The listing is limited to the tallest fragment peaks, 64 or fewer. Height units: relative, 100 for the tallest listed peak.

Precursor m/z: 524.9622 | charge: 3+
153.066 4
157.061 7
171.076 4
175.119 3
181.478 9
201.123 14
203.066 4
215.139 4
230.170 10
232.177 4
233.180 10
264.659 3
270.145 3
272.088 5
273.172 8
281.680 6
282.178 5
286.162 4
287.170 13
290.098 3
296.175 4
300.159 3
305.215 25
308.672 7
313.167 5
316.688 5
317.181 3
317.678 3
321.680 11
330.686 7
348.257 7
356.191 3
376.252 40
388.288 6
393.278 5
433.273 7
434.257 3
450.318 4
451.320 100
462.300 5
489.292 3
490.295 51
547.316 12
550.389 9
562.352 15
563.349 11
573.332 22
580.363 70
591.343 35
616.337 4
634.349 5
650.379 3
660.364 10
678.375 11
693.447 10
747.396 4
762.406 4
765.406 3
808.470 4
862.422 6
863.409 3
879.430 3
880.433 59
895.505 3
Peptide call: [TMTpro]-ANTSSDLEK[TMTpro]
How sure: very high
Theoretical neutral mass: 1571.8652 Da; Precursor error: -0.3 ppm; Intensity explained: 70%; Bond coverage: 8 of 8; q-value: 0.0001; Species: Mus musculus; Neutral mass: 1571.865 Da
Peak assignments:
451.320 y1
580.363 y2
880.433 b6
490.295 b2
376.252 b1
591.343 b3
305.215 tag ion
573.332 b3-H2O
562.352 y2-H2O
678.375 b4
563.349 a3
693.447 y3
660.364 b4-H2O
348.257 a1
281.680 y2-H2O++
862.422 b6-H2O
272.088 internal-SSD-H2O
462.300 a2
747.396 b5-H2O
203.066 internal-SD
808.470 y4
765.406 b5
895.505 y5
650.379 a4
863.409 b6-NH3
290.098 internal-SSD

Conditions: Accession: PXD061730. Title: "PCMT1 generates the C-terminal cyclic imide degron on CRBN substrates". The study covers Homo sapiens and Mus musculus. Recorded for this sample: run type: fraction series; material: hippocampus; tmt channels: wild type and Crbn knockout mice (4 each); fraction: 14. For digestion, trypsin was used. Instrument: Orbitrap Eclipse (fragmentation by HCD).